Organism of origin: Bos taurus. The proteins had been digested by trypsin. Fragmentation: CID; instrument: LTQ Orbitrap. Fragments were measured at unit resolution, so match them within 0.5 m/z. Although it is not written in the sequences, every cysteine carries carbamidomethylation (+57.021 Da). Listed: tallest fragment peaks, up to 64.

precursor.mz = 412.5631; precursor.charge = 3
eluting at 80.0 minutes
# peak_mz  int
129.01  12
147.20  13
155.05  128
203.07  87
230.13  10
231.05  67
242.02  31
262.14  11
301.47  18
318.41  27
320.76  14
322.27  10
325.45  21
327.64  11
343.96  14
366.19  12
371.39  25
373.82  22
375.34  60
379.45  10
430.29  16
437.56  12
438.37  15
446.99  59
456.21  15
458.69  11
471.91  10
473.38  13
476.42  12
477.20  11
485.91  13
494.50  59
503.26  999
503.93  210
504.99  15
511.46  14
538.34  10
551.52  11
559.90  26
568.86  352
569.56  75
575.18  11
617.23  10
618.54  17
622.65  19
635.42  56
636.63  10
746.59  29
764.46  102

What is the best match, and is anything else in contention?
VMLKEPYIDK 99%

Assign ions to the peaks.
y(3) +IDK 375.34, y(5) +PY 635.42, y(5) 2+ 318.41, y(6) +E 764.46, y(7) 2+ +K 446.99, y(8) 2+ +L 503.26, y(9) 2+ +M 568.86, b(2) +VM 231.05, y(8)-H2O 2+ 494.50, y(9)-H2O 2+ 559.90, a(2) 203.07